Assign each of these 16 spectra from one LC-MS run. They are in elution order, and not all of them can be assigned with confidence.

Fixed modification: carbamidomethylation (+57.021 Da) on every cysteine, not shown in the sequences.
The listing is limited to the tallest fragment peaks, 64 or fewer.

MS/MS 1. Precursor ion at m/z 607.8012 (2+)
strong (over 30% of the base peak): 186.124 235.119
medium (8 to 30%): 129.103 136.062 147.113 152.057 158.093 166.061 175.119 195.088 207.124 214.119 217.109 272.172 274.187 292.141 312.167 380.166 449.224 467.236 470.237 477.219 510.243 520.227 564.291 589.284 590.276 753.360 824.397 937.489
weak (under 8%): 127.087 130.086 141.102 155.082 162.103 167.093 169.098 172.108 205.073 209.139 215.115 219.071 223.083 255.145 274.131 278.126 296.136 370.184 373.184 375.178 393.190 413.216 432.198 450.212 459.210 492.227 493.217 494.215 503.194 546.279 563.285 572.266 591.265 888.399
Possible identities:
1. NVIASGHM[+15.9949]DVR [fairly confident, 90%]
Bonds covered: 4 of 10
Peaks accounted for: 158.093 y1-NH3, 175.119 y1, 186.124 a2, 214.119 b2, 274.187 y2, 753.360 y7-CH4SO, 824.397 y8-CH4SO, 888.399 y8, 937.489 y9-CH4SO

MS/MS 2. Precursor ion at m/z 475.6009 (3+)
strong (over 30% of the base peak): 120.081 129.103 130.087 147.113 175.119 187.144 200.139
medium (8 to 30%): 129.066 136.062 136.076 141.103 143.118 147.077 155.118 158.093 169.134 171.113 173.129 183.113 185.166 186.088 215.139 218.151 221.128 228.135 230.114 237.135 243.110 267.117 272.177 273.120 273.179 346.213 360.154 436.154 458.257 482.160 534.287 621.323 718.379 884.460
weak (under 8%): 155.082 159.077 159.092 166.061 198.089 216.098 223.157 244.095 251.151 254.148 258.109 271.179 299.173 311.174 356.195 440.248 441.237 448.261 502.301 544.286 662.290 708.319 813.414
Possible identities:
1. NITLVASSHNQIK [fairly confident, 90%]
Bonds covered: 5 of 12
Peaks accounted for: 129.103 y1-H2O, 130.087 y1-NH3, 147.113 y1, 200.139 a2, 228.135 b2, 311.174 b3-H2O, 502.301 y4, 813.414 y7, 884.460 y8

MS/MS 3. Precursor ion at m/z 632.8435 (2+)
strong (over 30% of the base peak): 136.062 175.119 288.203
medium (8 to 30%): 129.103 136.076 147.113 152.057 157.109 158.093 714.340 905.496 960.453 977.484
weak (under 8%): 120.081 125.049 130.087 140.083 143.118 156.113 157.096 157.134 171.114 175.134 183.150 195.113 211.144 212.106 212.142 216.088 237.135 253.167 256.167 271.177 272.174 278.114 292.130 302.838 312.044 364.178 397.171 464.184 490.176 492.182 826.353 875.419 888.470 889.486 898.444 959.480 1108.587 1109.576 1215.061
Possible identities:
1. RPLFYQGDIR [fairly confident, 90%]
Bonds covered: 4 of 9
Peaks accounted for: 120.081 Imm-F, 136.076 Imm-Y, 157.109 y1-H2O, 158.093 y1-NH3, 175.119 y1, 183.150 internal PL-CO, 211.144 internal PL, 237.135 b2-NH3, 271.177 y2-NH3, 288.203 y2, 292.130 internal YQ, 898.444 y7, 959.480 b8-H2O, 960.453 b8-NH3, 977.484 b8, 1108.587 y9

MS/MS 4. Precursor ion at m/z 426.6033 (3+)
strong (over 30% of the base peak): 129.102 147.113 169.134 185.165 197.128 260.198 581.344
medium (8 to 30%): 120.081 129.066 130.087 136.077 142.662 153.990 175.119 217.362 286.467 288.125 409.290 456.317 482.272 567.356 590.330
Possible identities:
1. VIRPDIQPVIK [fairly confident, 90%]
Bonds covered: 4 of 10
Peaks accounted for: 129.102 y1-H2O, 130.087 y1-NH3, 147.113 y1, 169.134 internal PV-CO, 185.165 a2, 197.128 internal PV, 260.198 y2, 456.317 y4, 482.272 internal IRPD, 567.356 y5-NH3, 581.344 b5

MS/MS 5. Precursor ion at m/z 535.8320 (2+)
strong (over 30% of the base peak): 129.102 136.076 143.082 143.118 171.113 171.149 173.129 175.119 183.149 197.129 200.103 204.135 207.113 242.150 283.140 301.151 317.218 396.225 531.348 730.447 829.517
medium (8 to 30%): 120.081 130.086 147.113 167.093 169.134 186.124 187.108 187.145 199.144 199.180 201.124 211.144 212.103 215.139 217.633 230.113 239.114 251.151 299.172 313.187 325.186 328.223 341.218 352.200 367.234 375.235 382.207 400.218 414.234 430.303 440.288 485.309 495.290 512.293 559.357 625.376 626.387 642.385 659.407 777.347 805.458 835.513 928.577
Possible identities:
1. AAVVAQTILGK [confident, 99%]
Bonds covered: 9 of 10
Peaks accounted for: 129.102 y1-H2O, 130.086 y1-NH3, 143.082 b2, 147.113 y1, 186.124 y2-H2O, 187.108 y2-NH3, 204.135 y2, 242.150 b3, 283.140 internal AQT-H2O, 299.172 internal VAQ, 301.151 internal AQT, 317.218 y3, 328.223 internal TIL, 341.218 b4, 400.218 internal VAQT, 414.234 internal AQTI, 430.303 y4, 531.348 y5, 642.385 y6-NH3, 659.407 y6, 730.447 y7, 829.517 y8, 928.577 y9

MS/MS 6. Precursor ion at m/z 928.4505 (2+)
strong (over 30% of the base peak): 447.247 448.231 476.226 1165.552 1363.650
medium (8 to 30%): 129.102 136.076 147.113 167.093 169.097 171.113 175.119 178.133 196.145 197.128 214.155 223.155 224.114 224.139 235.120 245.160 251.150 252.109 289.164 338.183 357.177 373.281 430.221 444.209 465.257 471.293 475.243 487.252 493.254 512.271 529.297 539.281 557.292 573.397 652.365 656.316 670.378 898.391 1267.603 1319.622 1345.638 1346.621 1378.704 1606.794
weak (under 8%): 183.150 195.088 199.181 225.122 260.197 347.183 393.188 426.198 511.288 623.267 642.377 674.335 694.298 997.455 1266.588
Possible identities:
1. QLGGHPTPAVGFAMGMER [fairly confident, 90%]
Bonds covered: 8 of 17
Peaks accounted for: 175.119 y1, 214.155 a2, 224.139 b2-H2O, 225.122 b2-NH3, 252.109 internal GGH, 338.183 b4-H2O, 393.188 internal GHPT, 430.221 b9²⁺, 465.257 a5, 475.243 b5-H2O, 476.226 b5-NH3, 493.254 b5, 623.267 y5, 674.335 b7-NH3, 694.298 y6, 898.391 y8, 997.455 y9, 1165.552 y11, 1266.588 y12, 1345.638 y13-H2O, 1346.621 y13-NH3, 1363.650 y13

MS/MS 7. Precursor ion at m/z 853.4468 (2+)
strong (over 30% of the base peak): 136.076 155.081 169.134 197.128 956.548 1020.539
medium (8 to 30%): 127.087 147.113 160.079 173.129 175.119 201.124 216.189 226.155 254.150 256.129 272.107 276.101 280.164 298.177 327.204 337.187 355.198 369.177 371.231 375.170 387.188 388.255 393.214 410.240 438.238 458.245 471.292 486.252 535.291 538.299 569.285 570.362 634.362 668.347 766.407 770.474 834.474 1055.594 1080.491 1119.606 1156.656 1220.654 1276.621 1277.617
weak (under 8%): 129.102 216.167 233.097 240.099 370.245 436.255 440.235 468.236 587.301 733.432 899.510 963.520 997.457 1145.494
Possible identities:
1. MTGPVTVGETVVM[+15.9949]QIK [confident, 99%]
Bonds covered: 11 of 15
Peaks accounted for: 129.102 y1-H2O, 147.113 y1, 233.097 b2, 254.150 internal GPV, 256.129 internal TGP, 272.107 b3-H2O, 280.164 internal PVT-H2O, 298.177 internal PVT, 355.198 internal TGPV, 370.245 y3-H2O, 371.231 y3-NH3, 375.170 internal VM[+15.9949]Q, 387.188 internal TVGE, 388.255 y3, 471.292 y4-CH4SO, 535.291 y4, 570.362 y5-CH4SO, 634.362 y5, 668.347 b7-H2O, 733.432 y6, 770.474 y7-CH4SO, 834.474 y7, 963.520 y8, 1020.539 y9, 1119.606 y10, 1156.656 y11-CH4SO, 1220.654 y11

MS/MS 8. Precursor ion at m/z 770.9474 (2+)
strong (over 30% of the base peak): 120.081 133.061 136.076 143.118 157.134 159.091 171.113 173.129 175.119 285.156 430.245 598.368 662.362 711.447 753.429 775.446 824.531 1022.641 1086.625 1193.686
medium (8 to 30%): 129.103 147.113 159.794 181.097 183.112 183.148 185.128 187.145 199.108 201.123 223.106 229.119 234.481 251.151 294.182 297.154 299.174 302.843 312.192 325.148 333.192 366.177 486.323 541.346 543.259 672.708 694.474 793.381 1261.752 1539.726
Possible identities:
1. AVIGNPTLIGAIM[+15.9949]VR [fairly confident, 90%]
Bonds covered: 5 of 14
Peaks accounted for: 143.118 a2, 171.113 b2, 175.119 y1, 541.346 y5-CH4SO, 598.368 y6-CH4SO, 662.362 y6, 711.447 y7-CH4SO, 775.446 y7, 824.531 y8-CH4SO, 1086.625 y10

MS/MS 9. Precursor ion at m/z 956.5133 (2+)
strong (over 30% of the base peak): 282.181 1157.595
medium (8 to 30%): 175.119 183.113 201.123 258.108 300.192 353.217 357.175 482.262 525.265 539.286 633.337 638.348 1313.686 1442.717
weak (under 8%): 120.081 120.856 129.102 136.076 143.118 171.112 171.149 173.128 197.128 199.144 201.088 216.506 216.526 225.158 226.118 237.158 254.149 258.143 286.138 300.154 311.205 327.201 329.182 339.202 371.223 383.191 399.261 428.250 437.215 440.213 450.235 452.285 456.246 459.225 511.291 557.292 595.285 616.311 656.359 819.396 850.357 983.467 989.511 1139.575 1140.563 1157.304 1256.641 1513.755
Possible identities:
1. VTVVAEGVPAGLGEPVFDR [confident, 99%]
Bonds covered: 12 of 18
Peaks accounted for: 120.081 Imm-F, 143.118 internal VA-CO, 171.112 internal VA, 171.149 internal VV-CO, 173.128 a2, 175.119 y1, 183.113 b2-H2O, 197.128 internal VP, 199.144 internal VV, 201.088 internal AE, 201.123 b2, 226.118 internal PAG, 254.149 internal GVP, 258.108 internal AEG, 282.181 b3-H2O, 286.138 internal EGV, 300.154 internal VAE, 300.192 b3, 339.202 internal PAGL, 357.175 internal VAEG, 383.191 internal EGVP, 399.261 b4, 437.215 y3, 452.285 b5-H2O, 459.225 internal PVFD, 525.265 internal PAGLGE, 616.311 y5-NH3, 633.337 y5, 638.348 b7-H2O, 656.359 b7, 819.396 y7, 989.511 y9, 1139.575 y11-H2O, 1140.563 y11-NH3, 1157.595 y11, 1256.641 y12, 1313.686 y13, 1442.717 y14, 1513.755 y15

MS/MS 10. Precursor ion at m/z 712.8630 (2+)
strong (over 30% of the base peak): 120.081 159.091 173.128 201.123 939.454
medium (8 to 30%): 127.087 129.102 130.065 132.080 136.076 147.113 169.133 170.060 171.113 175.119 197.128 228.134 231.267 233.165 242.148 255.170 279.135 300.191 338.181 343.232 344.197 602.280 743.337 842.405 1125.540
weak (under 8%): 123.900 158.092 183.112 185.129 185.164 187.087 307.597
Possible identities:
1. SLVWPVFEEYR [confident, 99%]
Bonds covered: 7 of 10
Peaks accounted for: 120.081 Imm-F, 136.076 Imm-Y, 158.092 y1-NH3, 159.091 Imm-W, 169.133 internal PV-CO, 173.128 a2, 175.119 y1, 183.112 b2-H2O, 197.128 internal PV, 201.123 b2, 300.191 b3, 338.181 y2, 344.197 internal PVF, 602.280 internal PVFEE, 743.337 y5, 842.405 y6, 939.454 y7, 1125.540 y8

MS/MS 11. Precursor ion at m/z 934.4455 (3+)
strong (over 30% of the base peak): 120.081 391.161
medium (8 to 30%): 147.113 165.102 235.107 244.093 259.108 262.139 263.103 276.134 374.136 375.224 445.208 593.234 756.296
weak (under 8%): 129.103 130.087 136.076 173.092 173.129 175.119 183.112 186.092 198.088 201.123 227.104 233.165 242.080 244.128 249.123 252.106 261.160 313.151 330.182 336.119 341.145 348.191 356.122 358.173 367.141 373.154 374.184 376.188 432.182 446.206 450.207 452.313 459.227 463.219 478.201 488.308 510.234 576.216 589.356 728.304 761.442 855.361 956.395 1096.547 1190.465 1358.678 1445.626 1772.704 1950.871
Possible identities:
1. FQDFISIPENHDYVYGDTATLLDK [fairly confident, 90%]
Bonds covered: 10 of 23
Peaks accounted for: 120.081 Imm-F, 129.103 y1-H2O, 130.087 y1-NH3, 136.076 Imm-Y, 147.113 y1, 173.092 internal TA, 173.129 internal IS-CO, 183.112 internal IS-H2O, 201.123 internal IS, 227.104 internal PE, 233.165 internal FI-CO, 235.107 internal DF-CO, 244.093 internal QD, 244.128 y2-H2O, 259.108 b2-NH3, 261.160 internal FI, 262.139 y2, 263.103 internal DF, 276.134 b2, 330.182 internal FIS-H2O, 336.119 internal YGD, 341.145 internal PEN, 348.191 internal FIS, 373.154 b3-H2O, 374.136 b3-NH3, 375.224 y3, 376.188 internal DFI, 391.161 b3, 463.219 internal DFIS, 478.201 internal PENH, 488.308 y4, 589.356 y5, 593.234 internal PENHD, 756.296 internal PENHDY, 761.442 y7, 1096.547 y10, 1358.678 y12

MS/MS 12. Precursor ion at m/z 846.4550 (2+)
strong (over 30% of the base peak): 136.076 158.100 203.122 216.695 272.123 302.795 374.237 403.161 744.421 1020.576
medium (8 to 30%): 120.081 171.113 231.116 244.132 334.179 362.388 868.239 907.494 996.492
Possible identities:
1. MVDGVGILYGIEANIK [fairly confident, 90%]
Bonds covered: 6 of 15
Peaks accounted for: 136.076 Imm-Y, 171.113 internal GI, 203.122 a2, 231.116 b2, 272.123 internal VDG, 374.237 y3, 403.161 b4, 744.421 y7, 907.494 y8, 1020.576 y9

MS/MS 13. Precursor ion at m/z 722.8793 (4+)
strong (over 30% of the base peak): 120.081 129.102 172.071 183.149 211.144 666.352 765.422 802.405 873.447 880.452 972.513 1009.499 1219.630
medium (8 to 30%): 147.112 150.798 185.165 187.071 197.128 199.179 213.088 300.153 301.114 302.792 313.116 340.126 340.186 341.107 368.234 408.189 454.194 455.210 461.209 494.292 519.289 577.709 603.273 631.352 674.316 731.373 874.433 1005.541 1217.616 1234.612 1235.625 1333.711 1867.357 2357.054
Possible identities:
1. KAPDFTAAAVLGNGEIVNDFNLHSFIK [fairly confident, 90%]
Bonds covered: 10 of 26
Peaks accounted for: 120.081 Imm-F, 129.102 y1-H2O, 147.112 y1, 300.153 internal GEI, 301.114 internal NGE, 494.292 y4, 603.273 internal PDFTAA, 631.352 y5, 731.373 b7, 802.405 b8, 873.447 b9, 972.513 b10, 1005.541 y8, 1217.616 y10-NH3, 1234.612 y10, 1235.625 y10 13C, 1333.711 y11

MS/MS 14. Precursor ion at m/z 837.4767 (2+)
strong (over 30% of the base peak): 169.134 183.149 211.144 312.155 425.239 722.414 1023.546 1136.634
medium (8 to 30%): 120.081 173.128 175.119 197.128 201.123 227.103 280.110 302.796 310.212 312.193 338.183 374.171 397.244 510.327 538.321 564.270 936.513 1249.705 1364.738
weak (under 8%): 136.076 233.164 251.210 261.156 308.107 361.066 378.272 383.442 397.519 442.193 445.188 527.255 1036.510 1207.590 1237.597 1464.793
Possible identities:
1. LPVDLISVDSALIYR [confident, 99%]
Bonds covered: 9 of 14
Peaks accounted for: 136.076 Imm-Y, 169.134 internal PV-CO, 173.128 internal IS-CO, 175.119 y1, 183.149 a2, 197.128 internal PV, 201.123 internal IS, 211.144 b2, 310.212 b3, 312.155 internal PVD, 338.183 y2, 397.244 a4, 425.239 b4, 510.327 a5, 538.321 b5, 722.414 y6, 936.513 y8, 1023.546 y9, 1136.634 y10, 1249.705 y11, 1364.738 y12

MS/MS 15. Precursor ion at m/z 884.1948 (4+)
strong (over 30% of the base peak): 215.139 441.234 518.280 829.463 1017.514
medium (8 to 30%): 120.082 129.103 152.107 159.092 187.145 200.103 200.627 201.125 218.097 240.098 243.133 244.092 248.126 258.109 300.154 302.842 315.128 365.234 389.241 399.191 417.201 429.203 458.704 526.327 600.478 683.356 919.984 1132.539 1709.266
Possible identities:
1. ITDSLFSGAIADLTQADLEQLAQDGMPTIELEK [tentative, 60%]
Peaks accounted for: 120.082 Imm-F, 129.103 y1-H2O, 187.145 a2, 200.103 internal QA, 201.125 internal SL, 215.139 b2, 240.098 internal EQ-H2O, 243.133 internal LE, 244.092 internal QD, 258.109 internal EQ, 300.154 internal IAD, 315.128 internal QAD, 389.241 y3, 399.191 b4-H2O, 417.201 b4, 441.234 internal PTIE, 518.280 y4, 683.356 internal PTIELE, 829.463 y7, 1017.514 y9, 1132.539 y10

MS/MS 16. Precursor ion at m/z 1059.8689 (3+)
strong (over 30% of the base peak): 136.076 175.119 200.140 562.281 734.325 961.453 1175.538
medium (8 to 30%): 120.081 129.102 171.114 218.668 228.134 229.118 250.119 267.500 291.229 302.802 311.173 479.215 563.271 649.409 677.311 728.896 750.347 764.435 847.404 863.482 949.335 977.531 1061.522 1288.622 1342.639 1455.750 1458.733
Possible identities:
1. VSLIHVDVNYSDLYTGLIDVNLGDMQQR [confident, 99%]
Bonds covered: 15 of 27
Peaks accounted for: 136.076 Imm-Y, 171.114 internal GL, 175.119 y1, 200.140 internal NL-CO, 228.134 internal NL, 229.118 internal DL, 479.215 internal YSDL, 562.281 y4, 649.409 b6, 677.311 y5, 734.325 y6, 764.435 b7, 847.404 y7, 863.482 b8, 961.453 y8, 977.531 b9, 1175.538 y10, 1288.622 y11, 1342.639 b12, 1455.750 b13, 1458.733 y13

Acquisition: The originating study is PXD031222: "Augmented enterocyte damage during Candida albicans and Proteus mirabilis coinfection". Species in the dataset: Candida albicans and Proteus mirabilis HI4320. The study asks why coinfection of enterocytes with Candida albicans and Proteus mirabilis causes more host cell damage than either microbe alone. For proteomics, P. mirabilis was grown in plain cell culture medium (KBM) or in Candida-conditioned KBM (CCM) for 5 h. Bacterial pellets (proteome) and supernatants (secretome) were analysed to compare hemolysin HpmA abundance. Sample details: strain: HI4320; medium: KBM cell culture medium; treatment: none (unconditioned medium); time: 5 h. The protease used was trypsin. Acquisition was done on Q Exactive HF.